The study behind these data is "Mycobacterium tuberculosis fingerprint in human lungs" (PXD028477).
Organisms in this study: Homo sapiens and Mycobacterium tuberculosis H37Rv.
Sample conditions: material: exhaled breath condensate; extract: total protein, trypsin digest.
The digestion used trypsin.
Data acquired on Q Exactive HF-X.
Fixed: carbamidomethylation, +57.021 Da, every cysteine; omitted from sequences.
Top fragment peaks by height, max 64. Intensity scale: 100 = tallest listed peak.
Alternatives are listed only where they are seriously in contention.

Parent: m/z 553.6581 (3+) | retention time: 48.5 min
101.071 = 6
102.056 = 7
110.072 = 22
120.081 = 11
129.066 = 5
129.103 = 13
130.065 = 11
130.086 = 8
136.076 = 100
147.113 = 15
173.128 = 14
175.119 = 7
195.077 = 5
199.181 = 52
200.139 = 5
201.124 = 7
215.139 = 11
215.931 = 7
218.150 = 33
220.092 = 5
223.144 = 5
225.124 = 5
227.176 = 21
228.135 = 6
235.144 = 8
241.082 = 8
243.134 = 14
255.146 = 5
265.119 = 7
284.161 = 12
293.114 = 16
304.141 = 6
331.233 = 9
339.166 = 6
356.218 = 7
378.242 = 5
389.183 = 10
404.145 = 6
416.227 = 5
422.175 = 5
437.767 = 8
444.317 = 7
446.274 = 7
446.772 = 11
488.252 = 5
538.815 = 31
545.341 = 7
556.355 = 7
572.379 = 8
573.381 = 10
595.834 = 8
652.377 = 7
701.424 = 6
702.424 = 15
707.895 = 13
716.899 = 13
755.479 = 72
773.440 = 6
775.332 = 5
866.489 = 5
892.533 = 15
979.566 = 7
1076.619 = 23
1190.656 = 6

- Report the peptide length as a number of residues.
  Length: 15 residues.

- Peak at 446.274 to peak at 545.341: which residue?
  The interval measures 99.067 and matches valine (V), residue mass 99.068.

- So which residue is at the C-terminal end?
  Arginine, R.

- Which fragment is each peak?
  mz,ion
175.119,y1 +R
446.274,y4 +TGL
545.341,y5 +V
755.479,y7 +PL
378.242,y7^2
892.533,y8 +H
446.772,y8^2
979.566,y9 +S
1076.619,y10 +P
538.815,y10^2
1190.656,y11 +N
595.834,y11^2
652.377,y12^2 +L
716.899,y13^2 +E
773.440,y14^2 +L
227.176,b2 +IL
356.218,b3 +E
437.767,y8-18^2
707.895,y13-18^2
199.181,a2
173.128,VT-28 internal
200.139,LN-28 internal
201.124,VT internal
215.139,LE-28 internal
225.124,LE-18 internal
228.135,LN internal
243.134,LE internal
102.056,immonium E
110.072,immonium H

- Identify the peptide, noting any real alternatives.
  1. ILELNPSHPLVTGLR (high, 99%)

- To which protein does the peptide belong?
  Chaperone protein HtpG (htpG, P9WMJ7, Mycobacterium tuberculosis), residues 582 to 596.

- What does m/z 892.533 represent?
  The ion at m/z 892.533 is y8, corresponding to the last 8 residues (HPLVTGLR), charge 1+.